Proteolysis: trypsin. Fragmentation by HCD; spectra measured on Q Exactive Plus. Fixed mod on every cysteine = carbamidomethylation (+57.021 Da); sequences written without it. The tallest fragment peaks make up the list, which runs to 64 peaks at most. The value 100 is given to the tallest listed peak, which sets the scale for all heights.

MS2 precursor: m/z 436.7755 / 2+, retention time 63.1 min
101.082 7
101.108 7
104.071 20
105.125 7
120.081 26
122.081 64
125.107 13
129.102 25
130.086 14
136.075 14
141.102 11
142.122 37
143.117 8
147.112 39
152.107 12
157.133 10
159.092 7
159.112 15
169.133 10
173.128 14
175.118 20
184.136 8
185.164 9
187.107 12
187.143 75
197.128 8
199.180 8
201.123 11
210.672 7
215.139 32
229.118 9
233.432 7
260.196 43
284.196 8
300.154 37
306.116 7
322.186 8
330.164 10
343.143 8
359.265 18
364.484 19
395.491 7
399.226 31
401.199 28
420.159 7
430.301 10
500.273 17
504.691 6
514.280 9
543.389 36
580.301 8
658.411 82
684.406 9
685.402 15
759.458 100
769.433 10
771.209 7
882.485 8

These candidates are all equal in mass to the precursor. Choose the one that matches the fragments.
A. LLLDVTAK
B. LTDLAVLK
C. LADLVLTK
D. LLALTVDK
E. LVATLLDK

It is B, LTDLAVLK.

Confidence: 0.99
Matched peaks: 147.112 y1+, 260.196 y2+, 359.265 y3+, 430.301 y4+, 543.389 y5+, 658.411 y6+, 759.458 y7+, 215.139 b2+, 330.164 b3+, 514.280 b5+, 129.102 y1-H2O+, 130.086 y1-NH3+, 197.128 b2-H2O+, 187.143 a2+, 201.123 internal DL-CO, 229.118 internal DL, 284.196 internal LAV, 300.154 internal DLA, 401.199 internal TDLA, 101.108 imm K